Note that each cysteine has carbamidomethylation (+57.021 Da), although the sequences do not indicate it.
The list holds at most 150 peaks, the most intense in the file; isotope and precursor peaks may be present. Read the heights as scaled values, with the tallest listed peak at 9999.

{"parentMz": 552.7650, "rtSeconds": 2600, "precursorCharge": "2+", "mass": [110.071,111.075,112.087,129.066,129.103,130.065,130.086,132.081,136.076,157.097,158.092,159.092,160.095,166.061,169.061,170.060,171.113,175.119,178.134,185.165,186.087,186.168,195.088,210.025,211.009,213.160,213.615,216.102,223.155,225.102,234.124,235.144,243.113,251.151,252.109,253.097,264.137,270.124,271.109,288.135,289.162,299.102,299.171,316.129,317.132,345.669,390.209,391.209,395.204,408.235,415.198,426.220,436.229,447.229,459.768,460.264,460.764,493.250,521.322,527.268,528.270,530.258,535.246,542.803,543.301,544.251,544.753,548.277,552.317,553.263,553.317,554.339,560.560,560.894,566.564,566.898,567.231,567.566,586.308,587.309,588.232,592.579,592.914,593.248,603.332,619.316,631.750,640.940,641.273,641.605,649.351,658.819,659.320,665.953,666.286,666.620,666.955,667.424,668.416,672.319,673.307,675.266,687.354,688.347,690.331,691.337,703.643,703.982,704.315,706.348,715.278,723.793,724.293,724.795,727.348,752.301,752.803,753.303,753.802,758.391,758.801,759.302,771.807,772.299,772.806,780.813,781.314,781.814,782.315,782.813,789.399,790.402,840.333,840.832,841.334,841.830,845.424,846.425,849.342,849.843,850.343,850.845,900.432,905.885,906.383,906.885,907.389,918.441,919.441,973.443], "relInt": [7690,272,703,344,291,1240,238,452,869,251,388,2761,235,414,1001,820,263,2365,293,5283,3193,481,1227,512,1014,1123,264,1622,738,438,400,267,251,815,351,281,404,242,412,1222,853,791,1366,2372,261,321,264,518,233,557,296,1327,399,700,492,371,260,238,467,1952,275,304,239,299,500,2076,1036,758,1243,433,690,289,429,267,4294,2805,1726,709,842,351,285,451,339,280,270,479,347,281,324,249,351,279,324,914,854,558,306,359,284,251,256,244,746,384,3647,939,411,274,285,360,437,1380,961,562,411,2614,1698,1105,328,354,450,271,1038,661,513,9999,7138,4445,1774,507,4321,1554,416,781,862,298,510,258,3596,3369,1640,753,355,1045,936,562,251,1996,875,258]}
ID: WEVYTHGGR - very high, 99%
Molecular formula: C50H69N15O14 | Bonds covered: 7 of 8 | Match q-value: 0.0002 | From protein: Imidazole glycerol phosphate synthase subunit HisF (hisF, A0A857DK84) | Protein's organism: Dehalobacter restrictus | Neutral mass: 1103.515 Da
Peak assignments: 110.071 imm H, 111.075 imm H isotope, 112.087 imm R-NH3, 136.076 imm Y, 158.092 y1-NH3, 159.092 imm W, 160.095 imm W isotope, 175.119 y1, 213.615 y4²⁺, 252.109 internal-HGG, 264.137 y5²⁺, 288.135 a2, 289.162 y3, 316.129 b2, 317.132 b2 isotope, 345.669 y6²⁺, 395.204 y7²⁺, 415.198 b3, 426.220 y4, 527.268 y5, 528.270 y5 isotope, 544.251 precursor-NH3²⁺, 544.753 precursor-NH3²⁺ isotope, 672.319 y6-H2O, 673.307 y6-NH3, 690.331 y6, 691.337 y6 isotope, 789.399 y7, 790.402 y7 isotope, 900.432 y8-H2O, 918.441 y8, 919.441 y8 isotope

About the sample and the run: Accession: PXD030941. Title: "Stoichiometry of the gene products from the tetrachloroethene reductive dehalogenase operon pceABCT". The biological material was derived from Dehalobacter restrictus. Digestion: trypsin. Spectra from Orbitrap Exploris 480, fragmentation method HCD.